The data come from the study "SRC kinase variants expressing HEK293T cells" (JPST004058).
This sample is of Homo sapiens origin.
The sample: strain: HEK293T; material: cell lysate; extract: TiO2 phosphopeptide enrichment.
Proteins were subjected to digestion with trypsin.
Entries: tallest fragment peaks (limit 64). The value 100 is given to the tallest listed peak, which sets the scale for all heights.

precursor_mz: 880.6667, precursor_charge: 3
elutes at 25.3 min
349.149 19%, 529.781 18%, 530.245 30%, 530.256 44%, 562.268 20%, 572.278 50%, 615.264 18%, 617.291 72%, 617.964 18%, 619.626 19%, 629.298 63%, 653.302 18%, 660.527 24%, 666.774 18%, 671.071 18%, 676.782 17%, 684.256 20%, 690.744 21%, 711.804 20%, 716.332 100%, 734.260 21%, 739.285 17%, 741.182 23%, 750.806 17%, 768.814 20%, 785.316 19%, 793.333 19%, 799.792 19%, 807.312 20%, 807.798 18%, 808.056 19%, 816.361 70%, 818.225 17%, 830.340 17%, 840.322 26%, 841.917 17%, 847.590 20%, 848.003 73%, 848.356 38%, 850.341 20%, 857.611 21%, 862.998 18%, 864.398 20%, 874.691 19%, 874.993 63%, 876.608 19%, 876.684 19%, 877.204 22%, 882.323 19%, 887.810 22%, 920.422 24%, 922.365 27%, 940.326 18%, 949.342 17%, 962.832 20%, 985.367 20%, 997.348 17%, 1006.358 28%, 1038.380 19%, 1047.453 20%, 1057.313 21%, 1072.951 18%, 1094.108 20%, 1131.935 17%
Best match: QDHPSSMGVY[+79.9663]GQES[+79.9663]GGFSGPGENR (prob. 0.75) or QDHPS[+79.9663]SMGVYGQES[+79.9663]GGFSGPGENR (prob. 0.05)
Too few site-determining ions to place the modification firmly.
Measured neutral mass: 2638.978 Da
Peaks accounted for for the leading candidate:
  349.149 int(GGFS)
  572.278 y5
  629.298 y6
  684.256 b12²⁺
  716.332 y7
  840.322 b8
  848.003 precursor-H3PO4³⁺
  874.993 precursor-NH3³⁺
  920.422 y9
  922.365 b9-NH3
  962.832 b17²⁺
  997.348 b18-H2O²⁺
  1006.358 b18²⁺
  1038.380 y19²⁺